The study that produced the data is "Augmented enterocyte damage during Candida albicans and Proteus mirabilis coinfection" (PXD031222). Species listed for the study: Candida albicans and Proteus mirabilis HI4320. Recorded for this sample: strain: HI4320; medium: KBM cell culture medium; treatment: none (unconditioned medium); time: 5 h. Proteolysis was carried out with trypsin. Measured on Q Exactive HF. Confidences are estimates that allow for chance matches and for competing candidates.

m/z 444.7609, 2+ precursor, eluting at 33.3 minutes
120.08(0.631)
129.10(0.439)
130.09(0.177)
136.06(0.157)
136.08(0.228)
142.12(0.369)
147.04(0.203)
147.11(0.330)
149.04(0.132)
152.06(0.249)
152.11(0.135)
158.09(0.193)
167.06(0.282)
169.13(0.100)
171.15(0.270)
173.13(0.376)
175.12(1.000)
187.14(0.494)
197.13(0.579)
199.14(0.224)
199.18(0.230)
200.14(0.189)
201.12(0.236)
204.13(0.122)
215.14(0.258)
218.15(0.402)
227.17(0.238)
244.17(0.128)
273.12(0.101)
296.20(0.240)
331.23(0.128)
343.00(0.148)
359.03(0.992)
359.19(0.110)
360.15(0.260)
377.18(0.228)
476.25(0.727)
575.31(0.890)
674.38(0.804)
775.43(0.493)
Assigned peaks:
| m/z | ion |
|---|---|
| 175.12 | y1 |
| 377.18 | y3 |
| 476.25 | y4 |
| 575.31 | y5 |
| 674.38 | y6 |
| 775.43 | y7 |
| 215.14 | b2 |
| 158.09 | y1-NH3 |
| 273.12 | y2-NH3 |
| 360.15 | y3-NH3 |
| 197.13 | b2-H2O |
| 296.20 | b3-H2O |
| 187.14 | a2 |
| 171.15 | internal VV-CO |
| 173.13 | internal TV-CO |
| 199.14 | internal VV |
| 201.12 | internal TV |
Rank 1: ITVVVSDR (secure)
Modified residues: none; Theoretical neutral mass: 887.5076 Da; Precursor error: -0.4 ppm; Order not shown by the fragments: S6-D7